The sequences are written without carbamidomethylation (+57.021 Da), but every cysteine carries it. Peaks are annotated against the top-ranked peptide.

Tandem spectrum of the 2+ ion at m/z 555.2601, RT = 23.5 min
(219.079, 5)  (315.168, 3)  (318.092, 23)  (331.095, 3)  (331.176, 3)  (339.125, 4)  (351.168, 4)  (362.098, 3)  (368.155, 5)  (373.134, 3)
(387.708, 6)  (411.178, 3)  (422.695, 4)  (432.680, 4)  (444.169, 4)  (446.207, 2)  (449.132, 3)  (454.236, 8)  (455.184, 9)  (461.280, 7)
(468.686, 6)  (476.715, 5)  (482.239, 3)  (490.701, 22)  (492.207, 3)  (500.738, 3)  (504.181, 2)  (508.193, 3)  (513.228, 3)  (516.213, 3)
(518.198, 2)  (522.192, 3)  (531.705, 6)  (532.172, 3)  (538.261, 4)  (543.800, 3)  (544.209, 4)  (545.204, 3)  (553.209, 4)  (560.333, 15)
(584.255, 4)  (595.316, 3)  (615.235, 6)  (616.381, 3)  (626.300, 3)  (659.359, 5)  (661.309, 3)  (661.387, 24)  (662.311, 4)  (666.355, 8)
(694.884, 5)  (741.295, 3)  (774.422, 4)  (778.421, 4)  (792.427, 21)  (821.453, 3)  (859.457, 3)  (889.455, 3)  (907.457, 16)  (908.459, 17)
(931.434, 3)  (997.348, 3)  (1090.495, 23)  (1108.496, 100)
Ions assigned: 461.28 = y4 | 560.33 = y5 +V | 661.39 = y6 +T | 792.43 = y7 +M | 907.46 = y8 +D | 454.24 = y8++ | 318.09 = b3 +SDD | 449.13 = b4 +M | 774.42 = y7-H2O | 387.71 = y7-H2O++ | 889.46 = y8-H2O | 532.17 = b5-H2O | 315.17 = internal TVN | 446.21 = internal MTVN | 908.46 = y8 M+1
Hits:
- SDDMTVNVTK 0.99
Modified residues: none
Chemical formula: C44H76N12O19S
Theoretical neutral mass: 1108.5070 Da
Precursor mass error: -1.3 ppm
Backbone bonds with an ion: 5 of 9
Protein match: Large ribosomal subunit assembly factor BipA (bipA, A0A1M5JGF5)
Protein's organism: Flavobacterium johnsoniae
Order not fixed by the main ion series: S1-D2, N7-K10

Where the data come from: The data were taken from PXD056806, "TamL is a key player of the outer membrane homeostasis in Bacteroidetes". The origin of the sample is Flavobacterium johnsoniae. Conditions of this sample: medium: CYE medium. Protease for the digest: trypsin. For these measurements the instrument was timsTOF Pro.